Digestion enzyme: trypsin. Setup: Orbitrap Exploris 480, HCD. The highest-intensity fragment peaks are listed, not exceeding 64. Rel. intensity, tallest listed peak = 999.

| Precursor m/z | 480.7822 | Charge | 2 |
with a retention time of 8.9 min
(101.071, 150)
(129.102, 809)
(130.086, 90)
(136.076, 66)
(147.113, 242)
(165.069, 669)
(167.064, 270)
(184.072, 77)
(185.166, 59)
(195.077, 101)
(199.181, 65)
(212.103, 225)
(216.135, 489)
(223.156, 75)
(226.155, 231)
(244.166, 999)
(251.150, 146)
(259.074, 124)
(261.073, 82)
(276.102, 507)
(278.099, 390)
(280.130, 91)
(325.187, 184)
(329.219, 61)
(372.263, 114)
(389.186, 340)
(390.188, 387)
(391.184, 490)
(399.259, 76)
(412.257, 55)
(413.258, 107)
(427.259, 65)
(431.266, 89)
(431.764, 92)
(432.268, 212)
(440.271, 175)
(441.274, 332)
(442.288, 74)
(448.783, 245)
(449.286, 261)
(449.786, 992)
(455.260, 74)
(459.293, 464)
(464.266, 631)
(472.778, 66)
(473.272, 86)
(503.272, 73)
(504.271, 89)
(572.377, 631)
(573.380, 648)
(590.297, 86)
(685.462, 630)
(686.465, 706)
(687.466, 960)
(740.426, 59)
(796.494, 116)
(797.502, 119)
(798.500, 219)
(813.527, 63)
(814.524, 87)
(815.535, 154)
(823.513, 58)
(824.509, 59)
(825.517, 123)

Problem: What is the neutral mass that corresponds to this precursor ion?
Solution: Using (m/z − 1.00728) × 2, the mass is 959.550 Da.

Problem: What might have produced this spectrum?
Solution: M[Oxidation]QLISKPK - 99%

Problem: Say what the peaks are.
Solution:
y1: 147.113
y2: 244.166
y3: 372.263
y4: 459.293
y5: 572.377
y6: 685.462
y7: 813.527
b2: 276.102
b3: 389.186
y1-H2O: 129.102
y1-NH3: 130.086
y2-H2O: 226.155
y7-NH3: 796.494
b2-CH4SO: 212.103
b2-NH3: 259.074
b3-CH4SO: 325.187
precursor-CH4SO++: 448.783
int ISK: 329.219
immonium Q: 101.071
precursor-CH4SO++ iso1: 449.286
y7-NH3 iso1: 797.502

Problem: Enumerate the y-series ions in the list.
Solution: y1, y2, y3, y4, y5, y6 and y7.

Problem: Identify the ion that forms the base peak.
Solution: The peak at m/z 244.166 comes from y2, that is, the last 2 residues (PK), charge 1+.

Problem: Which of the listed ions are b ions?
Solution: b2 and b3.

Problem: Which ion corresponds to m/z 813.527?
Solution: The signal at m/z 813.527 is annotated y7: the last 7 residues (QLISKPK), charge 1+.